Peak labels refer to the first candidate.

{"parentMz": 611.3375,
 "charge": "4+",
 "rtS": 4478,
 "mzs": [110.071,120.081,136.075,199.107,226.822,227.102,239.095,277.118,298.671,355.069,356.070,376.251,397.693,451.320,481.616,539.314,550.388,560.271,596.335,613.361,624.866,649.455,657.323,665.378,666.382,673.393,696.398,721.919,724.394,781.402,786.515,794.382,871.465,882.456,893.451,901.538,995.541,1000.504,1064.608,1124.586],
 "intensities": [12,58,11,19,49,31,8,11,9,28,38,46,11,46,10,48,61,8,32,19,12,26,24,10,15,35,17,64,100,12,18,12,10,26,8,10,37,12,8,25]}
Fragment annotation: 451.320 [y1]; 550.388 [y2]; 649.455 [y3]; 786.515 [y4]; 901.538 [y5]; 1064.608 [y6]; 624.866 [y8^2]; 673.393 [y9^2]; 721.919 [y10^2]; 481.616 [y10^3]; 376.251 [b1]; 539.314 [b2]; 596.335 [b3]; 724.394 [b4]; 871.465 [b5]; 1000.504 [b6]; 696.398 [a4]; 199.107 [int. EP-CO]; 227.102 [int. EP]; 277.118 [int. FE]; 560.271 [int. PALYD]; 657.323 [int. PPALYD]; 110.071 [Imm-H]; 120.081 [Imm-F]; 136.075 [Imm-Y]
First choice: (tmtpro)-AYGQFEPPALYDHVVK(tmtpro) (99%)
Calculated monoisotopic mass: 2441.3240 Da | Intensity explained: 70% | Backbone bonds with an ion: 14 of 15 | Neutral mass: 2441.321 Da

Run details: The digest was prepared with trypsin. Recorded on Orbitrap Fusion Lumos.